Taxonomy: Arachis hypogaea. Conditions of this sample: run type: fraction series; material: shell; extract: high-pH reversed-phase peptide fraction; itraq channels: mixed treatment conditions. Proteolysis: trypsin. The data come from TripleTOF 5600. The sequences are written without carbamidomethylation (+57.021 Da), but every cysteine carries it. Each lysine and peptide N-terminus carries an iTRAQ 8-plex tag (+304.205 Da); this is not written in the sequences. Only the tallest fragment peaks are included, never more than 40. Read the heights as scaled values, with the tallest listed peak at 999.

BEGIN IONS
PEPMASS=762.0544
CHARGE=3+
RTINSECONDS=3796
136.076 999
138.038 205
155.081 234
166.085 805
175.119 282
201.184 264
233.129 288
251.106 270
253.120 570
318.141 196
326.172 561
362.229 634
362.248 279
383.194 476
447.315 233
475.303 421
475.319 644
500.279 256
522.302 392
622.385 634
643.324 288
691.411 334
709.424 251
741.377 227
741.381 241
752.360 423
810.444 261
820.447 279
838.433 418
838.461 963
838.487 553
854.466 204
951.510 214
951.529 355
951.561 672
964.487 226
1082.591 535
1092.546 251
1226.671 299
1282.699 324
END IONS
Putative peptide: GIFSELFQPYGPLDYSF [99%]
Formula: C104[13C]7H154N21[15N]O30 | Share of listed intensity explained: 54% | Cleavages seen: 9 of 16 | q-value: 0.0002 | Taxon: Arachis hypogaea
Matched peaks:
y1 166.09
y2 253.12
b1 362.23
b2 475.32
b3 622.39
b4 709.42
b5 838.46
b6 951.56
b8 1226.67
b4-H2O 691.41
b5-H2O 820.45
a2 447.32
internal-GP 155.08
internal-PLD 326.17
internal-GPLD 383.19
Y immonium 136.08